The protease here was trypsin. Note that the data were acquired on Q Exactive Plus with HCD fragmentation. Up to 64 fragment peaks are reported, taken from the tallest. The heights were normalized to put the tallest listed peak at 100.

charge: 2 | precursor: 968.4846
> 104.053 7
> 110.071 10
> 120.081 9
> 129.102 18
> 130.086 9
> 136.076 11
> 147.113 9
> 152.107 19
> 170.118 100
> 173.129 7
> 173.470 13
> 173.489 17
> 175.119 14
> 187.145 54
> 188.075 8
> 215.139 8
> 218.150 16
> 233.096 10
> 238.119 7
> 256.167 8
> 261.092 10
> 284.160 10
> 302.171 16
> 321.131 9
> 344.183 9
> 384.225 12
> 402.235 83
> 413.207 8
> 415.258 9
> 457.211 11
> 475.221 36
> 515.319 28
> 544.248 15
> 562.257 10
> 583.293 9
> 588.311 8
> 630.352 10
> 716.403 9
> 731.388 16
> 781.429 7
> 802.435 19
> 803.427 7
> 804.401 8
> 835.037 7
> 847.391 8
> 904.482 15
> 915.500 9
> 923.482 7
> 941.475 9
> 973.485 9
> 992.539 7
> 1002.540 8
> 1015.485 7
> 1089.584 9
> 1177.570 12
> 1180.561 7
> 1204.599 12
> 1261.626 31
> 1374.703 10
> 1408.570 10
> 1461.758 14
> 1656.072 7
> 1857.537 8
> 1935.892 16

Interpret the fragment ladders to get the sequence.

A precursor at m/z 968.4846 with charge 2+ means a neutral mass of 1934.955 Da.

Series: y; read from: C-terminus; start: water plus a proton (19.018):
y1 147.113: +128.095 = K
y2 218.150: +71.037 = A
y4 402.235: +184.085 = perhaps P + S (order unknown)
y5 515.319: +113.084 = L/I
y6 630.352: +115.033 = D
y7 731.388: +101.036 = T
y8 802.435: +71.047 = A
y9 915.500: +113.065 = L/I
y10 1002.540: +87.040 = S
y11 1089.584: +87.044 = S
y12 1204.599: +115.015 = D
y13 1261.626: +57.027 = G
y14 1374.703: +113.077 = L/I
Remaining mass between the last y ion and MH+: 561.26 = an unresolved gap

Start at 1.007 (a proton) and follow the b series from the N-terminus:
b2 261.092: +260.085 = perhaps E + M (order unknown)
b? 475.221: +214.129 = perhaps L/I + T (order unknown)
b? 562.257: +87.036 = S
b? 847.391: +285.134 = perhaps E + R, or V + W (order unknown)

Putting the steps together: [260.085][214.129]SLGDSSLATDL[184.085]AK. This is not a full sequence. L stands for leucine or isoleucine, which have the same mass.

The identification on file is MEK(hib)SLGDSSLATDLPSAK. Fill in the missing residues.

ME accounts for the 260.085 gap (calc. 260.083).
K(hib) accounts for the 214.129 gap (calc. 214.132).
PS accounts for the 184.085 gap (calc. 184.085).
The whole peptide comes to 1934.951 Da, against 1934.955 measured.

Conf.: highly likely, 90%
Matched peaks: 104.053 = M immonium, 129.102 = y1-H2O, 130.086 = y1-NH3, 147.113 = y1, 218.150 = y2, 233.096 = a2, 261.092 = b2, 284.160 = internal K(hib)S-H2O, 302.171 = internal K(hib)S, 344.183 = internal EK(hib), 384.225 = y4-H2O, 402.235 = y4, 413.207 = internal DLPS, 415.258 = internal K(hib)SL, 457.211 = b3-H2O, 475.221 = b3, 515.319 = y5, 544.248 = b4-H2O, 562.257 = b4, 630.352 = y6, 731.388 = y7, 802.435 = y8, 847.391 = b7, 915.500 = y9, 1002.540 = y10, 1089.584 = y11, 1204.599 = y12, 1261.626 = y13, 1374.703 = y14, 1461.758 = y15